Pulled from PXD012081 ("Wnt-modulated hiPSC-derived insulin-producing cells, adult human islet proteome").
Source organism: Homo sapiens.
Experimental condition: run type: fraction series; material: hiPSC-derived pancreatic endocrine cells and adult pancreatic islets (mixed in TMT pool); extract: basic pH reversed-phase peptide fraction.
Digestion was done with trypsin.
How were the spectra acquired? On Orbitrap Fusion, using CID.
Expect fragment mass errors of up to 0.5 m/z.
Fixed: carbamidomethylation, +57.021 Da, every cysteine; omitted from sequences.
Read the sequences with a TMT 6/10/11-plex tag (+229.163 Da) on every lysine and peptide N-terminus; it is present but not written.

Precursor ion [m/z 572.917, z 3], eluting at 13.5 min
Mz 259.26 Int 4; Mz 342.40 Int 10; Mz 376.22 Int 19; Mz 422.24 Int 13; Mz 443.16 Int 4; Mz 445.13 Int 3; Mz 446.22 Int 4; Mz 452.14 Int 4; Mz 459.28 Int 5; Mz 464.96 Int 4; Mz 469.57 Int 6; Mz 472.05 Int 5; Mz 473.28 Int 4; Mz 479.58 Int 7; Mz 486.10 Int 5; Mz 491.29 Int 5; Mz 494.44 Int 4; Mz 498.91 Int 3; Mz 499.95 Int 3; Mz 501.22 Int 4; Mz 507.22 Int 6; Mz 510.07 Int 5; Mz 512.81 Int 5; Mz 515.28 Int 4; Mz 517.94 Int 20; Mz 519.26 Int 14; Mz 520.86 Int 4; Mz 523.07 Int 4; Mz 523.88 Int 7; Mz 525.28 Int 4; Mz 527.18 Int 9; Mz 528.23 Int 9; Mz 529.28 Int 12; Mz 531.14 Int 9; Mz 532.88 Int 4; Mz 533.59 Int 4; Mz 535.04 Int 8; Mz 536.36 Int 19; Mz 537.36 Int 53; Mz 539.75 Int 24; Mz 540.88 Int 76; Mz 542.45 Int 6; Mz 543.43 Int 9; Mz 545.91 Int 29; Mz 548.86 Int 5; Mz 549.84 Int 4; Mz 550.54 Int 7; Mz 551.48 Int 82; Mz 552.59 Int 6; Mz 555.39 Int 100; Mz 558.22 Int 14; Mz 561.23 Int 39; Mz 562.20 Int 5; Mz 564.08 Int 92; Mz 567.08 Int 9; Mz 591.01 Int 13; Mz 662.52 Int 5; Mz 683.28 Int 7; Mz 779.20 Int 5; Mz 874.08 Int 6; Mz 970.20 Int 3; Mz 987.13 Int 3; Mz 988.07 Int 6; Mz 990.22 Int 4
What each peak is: 376.22 = y(1), 536.36 = y(2), 683.28 = y(3), 342.40 = y(3)^2+, 422.24 = y(4)^2+, 531.14 = b(3), 517.94 = b(7)^2+, 591.01 = b(8)^2+, 519.26 = y(2)-NH3, 567.08 = parent-H2O^3+
Assignment: DADNDNCM(ox)CK
Probability correct: 90%
Close rivals: none
Mods: oxidation on M8 | Calculated mass: 1715.7319 Da | Matched intensity: 15% | Bonds covered: 5 of 9 | Stretches of unproven order: D1-D3, N4-N6